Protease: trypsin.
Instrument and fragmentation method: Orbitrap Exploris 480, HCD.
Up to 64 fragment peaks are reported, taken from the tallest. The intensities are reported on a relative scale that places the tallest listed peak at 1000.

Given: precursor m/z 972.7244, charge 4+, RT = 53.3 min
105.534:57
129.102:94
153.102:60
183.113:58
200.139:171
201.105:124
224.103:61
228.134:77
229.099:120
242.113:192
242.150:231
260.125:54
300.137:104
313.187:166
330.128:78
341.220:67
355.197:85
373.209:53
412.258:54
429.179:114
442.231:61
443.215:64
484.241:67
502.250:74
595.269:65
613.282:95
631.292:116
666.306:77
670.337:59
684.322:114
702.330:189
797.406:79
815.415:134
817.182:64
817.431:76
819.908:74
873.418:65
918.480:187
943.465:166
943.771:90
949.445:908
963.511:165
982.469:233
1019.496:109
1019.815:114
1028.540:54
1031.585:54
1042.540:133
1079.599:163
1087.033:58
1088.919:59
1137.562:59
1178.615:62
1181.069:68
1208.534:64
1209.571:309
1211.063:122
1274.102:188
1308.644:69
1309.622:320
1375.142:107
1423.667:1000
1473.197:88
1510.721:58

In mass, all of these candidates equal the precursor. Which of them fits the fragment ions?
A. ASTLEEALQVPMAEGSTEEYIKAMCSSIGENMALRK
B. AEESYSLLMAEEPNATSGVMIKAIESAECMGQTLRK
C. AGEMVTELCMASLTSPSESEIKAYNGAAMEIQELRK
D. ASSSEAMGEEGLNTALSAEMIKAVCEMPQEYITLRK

ASTLEEALQVPMAEGSTEEYIKAMCSSIGENMALRK, candidate A. How many b and y ions match? 24 for A, 1 for B, 3 for C and 1 for D.

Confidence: 0.99
Peak annotations:
y_1-18: 129.102
y_3-17^2: 200.139
PM-28 internal: 201.105
QV internal: 228.134
PM internal: 229.099
b_3-18: 242.113
LQ internal: 242.150
b_3: 260.125
PMA internal: 300.137
ALQ internal: 313.187
EEA internal: 330.128
LQV internal: 341.220
b_4-18: 355.197
b_4: 373.209
ALQV internal: 412.258
PMAE internal: 429.179
EALQ internal: 442.231
LEEA internal: 443.215
b_5-18: 484.241
b_5: 502.250
b_6-18: 613.282
b_6: 631.292
b_7-18: 684.322
b_7: 702.330
b_8-18: 797.406
b_8: 815.415
y_15^2: 819.908
y_24^3: 873.418
y_8: 918.480
b_9: 943.465
y_26^3: 949.445
y_27^3: 982.469
b_10: 1042.540
y_19^2: 1087.033
y_20^2: 1137.562
y_21^2: 1181.069
y_22^2: 1209.571
y_23^2: 1274.102
y_12: 1308.644
y_24^2: 1309.622
y_25^2: 1375.142
y_26^2: 1423.667
y_27^2: 1473.197
y_14: 1510.721